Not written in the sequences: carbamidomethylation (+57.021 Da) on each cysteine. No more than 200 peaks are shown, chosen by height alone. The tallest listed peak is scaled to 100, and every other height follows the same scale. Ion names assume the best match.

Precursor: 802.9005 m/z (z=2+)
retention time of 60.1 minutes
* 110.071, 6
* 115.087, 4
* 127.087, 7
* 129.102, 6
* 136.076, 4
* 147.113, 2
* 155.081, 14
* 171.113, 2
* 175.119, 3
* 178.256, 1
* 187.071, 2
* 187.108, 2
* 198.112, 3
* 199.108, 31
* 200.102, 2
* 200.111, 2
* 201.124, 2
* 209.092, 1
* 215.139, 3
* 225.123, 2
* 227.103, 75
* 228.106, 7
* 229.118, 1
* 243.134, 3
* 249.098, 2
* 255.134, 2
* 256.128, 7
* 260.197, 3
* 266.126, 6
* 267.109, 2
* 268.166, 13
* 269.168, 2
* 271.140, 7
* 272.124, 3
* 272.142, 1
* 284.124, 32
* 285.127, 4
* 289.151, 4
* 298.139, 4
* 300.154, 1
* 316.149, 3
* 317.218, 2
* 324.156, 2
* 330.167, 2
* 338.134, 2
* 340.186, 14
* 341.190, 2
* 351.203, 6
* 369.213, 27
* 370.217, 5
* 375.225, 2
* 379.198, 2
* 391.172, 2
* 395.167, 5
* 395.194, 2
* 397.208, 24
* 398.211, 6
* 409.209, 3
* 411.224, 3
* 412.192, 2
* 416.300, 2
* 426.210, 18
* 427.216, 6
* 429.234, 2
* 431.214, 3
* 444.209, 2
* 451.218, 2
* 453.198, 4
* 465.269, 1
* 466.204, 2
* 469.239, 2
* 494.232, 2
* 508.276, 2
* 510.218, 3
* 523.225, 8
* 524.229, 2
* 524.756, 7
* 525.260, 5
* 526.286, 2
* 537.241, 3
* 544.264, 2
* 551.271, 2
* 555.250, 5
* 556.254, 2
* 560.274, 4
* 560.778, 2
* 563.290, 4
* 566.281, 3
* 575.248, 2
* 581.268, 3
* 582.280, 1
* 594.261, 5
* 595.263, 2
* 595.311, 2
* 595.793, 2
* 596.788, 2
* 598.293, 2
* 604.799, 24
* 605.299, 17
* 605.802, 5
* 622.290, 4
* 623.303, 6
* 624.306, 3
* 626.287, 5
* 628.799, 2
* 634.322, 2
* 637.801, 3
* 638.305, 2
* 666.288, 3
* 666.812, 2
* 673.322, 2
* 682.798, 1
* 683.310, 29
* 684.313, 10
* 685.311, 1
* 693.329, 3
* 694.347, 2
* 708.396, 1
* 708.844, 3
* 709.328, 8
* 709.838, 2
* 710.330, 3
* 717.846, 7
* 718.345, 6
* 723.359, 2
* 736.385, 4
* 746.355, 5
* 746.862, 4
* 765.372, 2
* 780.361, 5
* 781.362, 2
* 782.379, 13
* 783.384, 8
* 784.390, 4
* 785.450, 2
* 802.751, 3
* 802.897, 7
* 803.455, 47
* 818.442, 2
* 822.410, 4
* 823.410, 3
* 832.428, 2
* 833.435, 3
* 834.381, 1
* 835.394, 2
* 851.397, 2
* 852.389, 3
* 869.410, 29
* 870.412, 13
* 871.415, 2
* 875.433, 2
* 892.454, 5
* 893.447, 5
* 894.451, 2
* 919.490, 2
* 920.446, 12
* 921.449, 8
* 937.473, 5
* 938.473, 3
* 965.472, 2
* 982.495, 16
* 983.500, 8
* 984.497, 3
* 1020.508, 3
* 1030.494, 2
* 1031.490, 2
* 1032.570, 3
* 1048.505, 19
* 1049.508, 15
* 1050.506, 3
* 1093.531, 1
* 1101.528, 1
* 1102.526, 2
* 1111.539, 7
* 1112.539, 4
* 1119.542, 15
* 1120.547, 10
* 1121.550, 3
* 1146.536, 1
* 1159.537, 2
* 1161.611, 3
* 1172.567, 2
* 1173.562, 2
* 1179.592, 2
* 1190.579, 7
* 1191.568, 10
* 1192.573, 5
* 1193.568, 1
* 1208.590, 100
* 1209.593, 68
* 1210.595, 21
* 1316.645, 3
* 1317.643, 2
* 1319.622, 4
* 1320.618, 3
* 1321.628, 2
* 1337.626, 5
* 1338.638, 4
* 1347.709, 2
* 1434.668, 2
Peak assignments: 289.151 [y3] | 426.210 [y4] | 555.250 [y5] | 626.287 [y6] | 683.310 [y7] | 782.379 [y8] | 869.410 [y9] | 982.495 [y10] | 1111.539 [y11] | 1208.590 [y12] | 604.799 [y12++] | 1337.626 [y13] | 717.846 [y14++] | 746.355 [y15++] | 171.113 [b2] | 268.166 [b3] | 397.208 [b4] | 623.303 [b6] | 736.385 [b7] | 1179.592 [b12] | 1316.645 [b13] | 271.140 [y3-H2O] | 272.124 [y3-NH3] | 537.241 [y5-H2O] | 666.288 [y7-NH3] | 851.397 [y9-H2O] | 852.389 [y9-NH3] | 965.472 [y10-NH3] | 1093.531 [y11-H2O] | 1190.579 [y12-H2O] | 1191.568 [y12-NH3] | 595.793 [y12-H2O++] | 1319.622 [y13-H2O] | 708.844 [y14-H2O++] | 709.328 [y14-NH3++] | 379.198 [b4-H2O] | 369.213 [a4] | 595.311 [a6] | 708.396 [a7] | 802.897 [precursor++] | 127.087 [internal GP-CO] | 155.081 [internal GP] | 187.108 [internal SV] | 199.108 [internal PE-CO] | 200.102 [internal QA] | 201.124 [internal LS] | 209.092 [internal PE-H2O] | 215.139 [internal EL-CO] | 225.123 [internal EL-H2O] | 227.103 [internal PE] | 243.134 [internal EL] | 249.098 [internal EH-H2O] | 266.126 [internal HQ] | 267.109 [internal EH] | 284.124 [internal GPE] | 324.156 [internal PEP] | 330.167 [internal ELS] | 340.186 [internal PEL] | 395.167 [internal EHQ] | 427.216 [internal PELS] | 429.234 [internal ELSV] | 453.198 [internal PEPE] | 466.204 [internal AEHQ] | 526.286 [internal PELSV] | 566.281 [internal PEPEL] | 110.071 [imm. H] | 200.111 [internal PE-CO isotope] | 228.106 [internal PE isotope] | 269.168 [b3 isotope] | 272.142 [y3-H2O isotope] | 285.127 [internal GPE isotope] | 341.190 [internal PEL isotope] | 370.217 [a4 isotope] | 398.211 [b4 isotope] | 556.254 [y5 isotope] | 605.299 [y12++ isotope] | 605.802 [y12++ 2nd isotope] | 624.306 [b6 isotope] | 684.313 [y7 isotope] | 685.311 [y7 2nd isotope] | 718.345 [y14++ isotope] | 746.862 [y15++ isotope] | 783.384 [y8 isotope] | 784.390 [y8 2nd isotope] | 870.412 [y9 isotope] | 871.415 [y9 2nd isotope] | 983.500 [y10 isotope] | 984.497 [y10 2nd isotope] | 1112.539 [y11 isotope] | 1192.573 [y12-NH3 isotope] | 1193.568 [y12-NH3 2nd isotope] | 1209.593 [y12 isotope] | 1210.595 [y12 2nd isotope] | 1317.643 [b13 isotope] | 1320.618 [y13-H2O isotope] | 1321.628 [y13-H2O 2nd isotope] | 1338.638 [y13 isotope]
Possible peptides:
1. LGPEPELSVGAEHQAA | 99%
Mods: none
Calculated mass: 1603.7842 Da
Intensity explained: 70%
Bonds covered: 13 of 15
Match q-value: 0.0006
Protein match: BLOC-1-related complex subunit 6 (Borcs6, Q9D6W8)
Taxon: Mus musculus
Observed mass: 1603.786 Da
Order not fixed by the main ion series: Q14-A16

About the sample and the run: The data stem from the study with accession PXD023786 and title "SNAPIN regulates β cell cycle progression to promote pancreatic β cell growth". Sampled organism(s): Mus musculus. The digest was prepared with trypsin. Spectra were acquired by HCD fragmentation; the instrument was Orbitrap Fusion Lumos.